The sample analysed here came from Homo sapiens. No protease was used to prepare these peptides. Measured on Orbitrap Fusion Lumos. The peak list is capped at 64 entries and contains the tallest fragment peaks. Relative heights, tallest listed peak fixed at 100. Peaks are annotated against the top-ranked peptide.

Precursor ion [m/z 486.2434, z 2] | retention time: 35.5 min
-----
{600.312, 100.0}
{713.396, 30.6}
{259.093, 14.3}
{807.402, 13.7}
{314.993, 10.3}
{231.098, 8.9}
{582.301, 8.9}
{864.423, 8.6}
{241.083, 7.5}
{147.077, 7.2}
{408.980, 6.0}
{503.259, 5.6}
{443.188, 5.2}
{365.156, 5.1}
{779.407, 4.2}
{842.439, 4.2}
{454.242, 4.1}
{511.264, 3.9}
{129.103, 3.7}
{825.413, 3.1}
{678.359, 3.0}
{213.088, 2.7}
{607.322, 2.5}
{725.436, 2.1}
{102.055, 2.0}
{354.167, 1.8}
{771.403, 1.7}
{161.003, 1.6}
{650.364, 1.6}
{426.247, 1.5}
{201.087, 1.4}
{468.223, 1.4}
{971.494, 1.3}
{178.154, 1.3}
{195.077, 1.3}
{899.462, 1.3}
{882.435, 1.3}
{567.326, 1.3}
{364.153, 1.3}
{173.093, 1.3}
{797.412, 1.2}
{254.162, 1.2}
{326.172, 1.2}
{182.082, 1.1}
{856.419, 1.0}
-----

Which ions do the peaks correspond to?
y2 +GA at 147.08, y5 +RAE at 503.26, y6 +P at 600.31, y7 +L at 713.40, y8 +E at 842.44, b2 +EE at 259.09, b7 at 825.41, b8 +G at 882.44, y6-H2O at 582.30, b2-H2O at 241.08, b3-H2O at 354.17, b5-H2O at 607.32, b6-H2O at 678.36, b7-H2O at 807.40, b8-H2O at 864.42, a1 at 102.06, a2 at 231.10, internal AE-CO at 173.09, internal AE at 201.09, internal PR at 254.16, internal PRAE at 454.24, internal PRAEG at 511.26

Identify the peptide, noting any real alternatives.
EELPRAEGA
How sure: very strong, 99%

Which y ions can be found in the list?
y2, y5, y6, y7 and y8.

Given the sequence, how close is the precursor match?
The calculated m/z is 486.2433, so the error is +0.3 ppm.

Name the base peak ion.
The peak at m/z 600.312 is assigned to y6, which represents the last 6 residues (PRAEGA), charge 1+.